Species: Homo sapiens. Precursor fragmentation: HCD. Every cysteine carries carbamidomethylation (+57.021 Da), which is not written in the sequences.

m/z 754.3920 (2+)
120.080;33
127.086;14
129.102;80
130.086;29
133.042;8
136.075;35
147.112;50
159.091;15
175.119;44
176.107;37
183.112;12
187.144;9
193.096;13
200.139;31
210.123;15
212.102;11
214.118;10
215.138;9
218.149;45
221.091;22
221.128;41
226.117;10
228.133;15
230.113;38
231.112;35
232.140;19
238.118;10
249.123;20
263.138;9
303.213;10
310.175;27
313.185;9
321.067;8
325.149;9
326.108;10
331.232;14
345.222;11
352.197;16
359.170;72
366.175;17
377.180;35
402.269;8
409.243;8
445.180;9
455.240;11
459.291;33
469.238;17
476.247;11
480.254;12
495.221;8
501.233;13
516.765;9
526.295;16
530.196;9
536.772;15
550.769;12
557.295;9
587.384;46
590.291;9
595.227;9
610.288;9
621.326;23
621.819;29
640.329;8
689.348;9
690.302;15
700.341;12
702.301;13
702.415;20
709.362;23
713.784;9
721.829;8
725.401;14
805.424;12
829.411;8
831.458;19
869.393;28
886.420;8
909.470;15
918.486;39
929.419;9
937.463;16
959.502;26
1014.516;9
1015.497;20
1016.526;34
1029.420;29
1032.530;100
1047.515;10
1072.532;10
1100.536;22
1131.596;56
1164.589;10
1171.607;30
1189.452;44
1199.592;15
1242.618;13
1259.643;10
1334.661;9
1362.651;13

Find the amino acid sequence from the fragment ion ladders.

The precursor is at m/z 754.3920, its charge is 2+, and its neutral mass is 1506.769 Da.

Series: y; read from: C-terminus; start: water plus a proton (19.018):
y1 147.112: +128.094 = K
y2 218.149: +71.037 = A
y3 331.232: +113.083 = L/I
y4 402.269: +71.037 = A
y5 459.291: +57.022 = G
y6 587.384: +128.093 = K
y7 702.415: +115.031 = D
y8 831.458: +129.043 = E
y9 918.486: +87.028 = S
y10 1032.530: +114.044 = N
y11 1131.596: +99.066 = V
y12 1259.643: +128.047 = Q
Delta mass, final y ion to intact peptide (MH+): 248.13 = perhaps F + T (order unknown)

Reading the b ions from the N-terminus, with a proton (1.007) as the start:
b2 249.123: +248.116 = perhaps F + T (order unknown)
b3 377.180: +128.057 = Q
b4 476.247: +99.067 = V
b5 590.291: +114.044 = N

Partial sequence: {248.116}QVNSEDKGALAK. I and L are not distinguished.

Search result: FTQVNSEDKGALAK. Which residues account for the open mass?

248.116 = FT (calculated 248.116)
Whole peptide: calculated 1506.768 Da, measured 1506.769.

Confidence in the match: 0.99
Assignments: y1 at 147.112, y2 at 218.149, y3 at 331.232, y4 at 402.269, y5 at 459.291, y6 at 587.384, y7 at 702.415, y8 at 831.458, y9 at 918.486, y10 at 1032.530, y10²⁺ at 516.765, y11 at 1131.596, y12 at 1259.643, b2 at 249.123, b3 at 377.180, b4 at 476.247, b5 at 590.291, y1-H2O at 129.102, y1-NH3 at 130.086, y2-H2O at 200.139, y10-H2O at 1014.516, y10-NH3 at 1015.497, y11-H2O²⁺ at 557.295, y12-NH3 at 1242.618, y12-H2O²⁺ at 621.326, y12-NH3²⁺ at 621.819, b2-H2O at 231.112, b3-H2O at 359.170, a2 at 221.128, int TQ-H2O at 212.102, int VN at 214.118, int QV at 228.133, int TQ at 230.113, int GALA at 313.185, imm. F at 120.080